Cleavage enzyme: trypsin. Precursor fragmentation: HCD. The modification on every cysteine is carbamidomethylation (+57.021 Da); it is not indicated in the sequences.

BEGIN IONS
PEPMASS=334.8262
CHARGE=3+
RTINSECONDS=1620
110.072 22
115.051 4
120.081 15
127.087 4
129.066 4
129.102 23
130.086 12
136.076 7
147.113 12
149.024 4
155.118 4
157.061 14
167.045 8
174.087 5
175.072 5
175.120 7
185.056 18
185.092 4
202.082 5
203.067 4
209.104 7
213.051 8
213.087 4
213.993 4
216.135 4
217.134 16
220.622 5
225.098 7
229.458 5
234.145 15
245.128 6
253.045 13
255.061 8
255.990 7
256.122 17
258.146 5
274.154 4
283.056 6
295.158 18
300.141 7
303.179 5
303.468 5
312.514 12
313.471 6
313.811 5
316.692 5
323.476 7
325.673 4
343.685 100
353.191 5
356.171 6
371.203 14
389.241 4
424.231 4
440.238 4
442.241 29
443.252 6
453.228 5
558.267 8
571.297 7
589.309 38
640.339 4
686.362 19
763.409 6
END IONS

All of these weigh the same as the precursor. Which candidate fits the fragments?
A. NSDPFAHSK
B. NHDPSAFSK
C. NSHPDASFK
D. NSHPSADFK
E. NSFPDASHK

A, which is NSDPFAHSK. A count of matched b and y ions gives 9 for A, 2 for B, 2 for C, 2 for D and 4 for E.

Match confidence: 0.99
What each peak is: [(343.69, "y6 2+"), (589.31, "y5"), (442.24, "y4"), (129.10, "y1-H2O"), (110.07, "imm H"), (686.36, "y6"), (295.16, "y5 2+"), (185.06, "b2-NH3"), (217.13, "internal PF-CO"), (120.08, "imm F"), (234.15, "y2"), (371.20, "y3"), (130.09, "y1-NH3"), (147.11, "y1"), (225.10, "internal HS"), (571.30, "y5-H2O"), (209.10, "internal AH"), (245.13, "internal PF"), (356.17, "internal FAH"), (353.19, "y3-H2O"), (174.09, "a2"), (229.46, "y6 3+"), (175.07, "internal SD-CO"), (453.23, "internal PFAH"), (202.08, "b2"), (185.09, "internal DP-CO"), (203.07, "internal SD"), (424.23, "y4-H2O"), (216.14, "y2-H2O"), (213.09, "internal DP")]